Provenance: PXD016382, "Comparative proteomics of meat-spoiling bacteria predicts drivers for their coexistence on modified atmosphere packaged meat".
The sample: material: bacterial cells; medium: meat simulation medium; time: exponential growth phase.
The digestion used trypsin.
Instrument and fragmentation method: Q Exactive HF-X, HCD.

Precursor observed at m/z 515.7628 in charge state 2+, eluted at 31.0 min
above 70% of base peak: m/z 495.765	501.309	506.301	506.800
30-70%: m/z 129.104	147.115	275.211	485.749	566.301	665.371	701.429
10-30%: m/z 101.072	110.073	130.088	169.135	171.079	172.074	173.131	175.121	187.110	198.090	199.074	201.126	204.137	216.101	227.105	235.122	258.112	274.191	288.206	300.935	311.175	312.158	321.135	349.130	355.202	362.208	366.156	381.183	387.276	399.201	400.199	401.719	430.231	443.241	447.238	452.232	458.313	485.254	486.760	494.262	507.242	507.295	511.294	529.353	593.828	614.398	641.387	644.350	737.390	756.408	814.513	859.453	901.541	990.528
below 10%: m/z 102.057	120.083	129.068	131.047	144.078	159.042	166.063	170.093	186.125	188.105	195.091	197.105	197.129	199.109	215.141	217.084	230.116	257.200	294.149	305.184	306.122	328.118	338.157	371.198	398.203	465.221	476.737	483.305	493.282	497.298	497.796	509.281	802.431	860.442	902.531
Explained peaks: y1 147.115, y2 204.137, y3 305.184, y4 362.208, y5 509.281, y6 566.301, y7 665.371, y8 802.431, y8++ 401.719, y9 859.453, y9++ 430.231, b1 172.074, b3 366.156, y1-H2O 129.104, y1-NH3 130.088, y2-H2O 186.125, y2-NH3 187.110, b3-NH3 349.130, a1 144.078, int(GTG-H2O) 198.090, int(GTG) 216.101, Q immonium 101.072, H immonium 110.073, F immonium 120.083
ID: (carb)-QGHVGFGTGK - 0.90
PTMs: carbamylation on the N-terminus | Molecular formula: C44H67N15O14 | Theoretical neutral mass: 1029.4992 Da | Mass error: +11.5 ppm | Matched intensity: 26% | Observed mass: 1029.511 Da | Order not fixed by the main ion series: none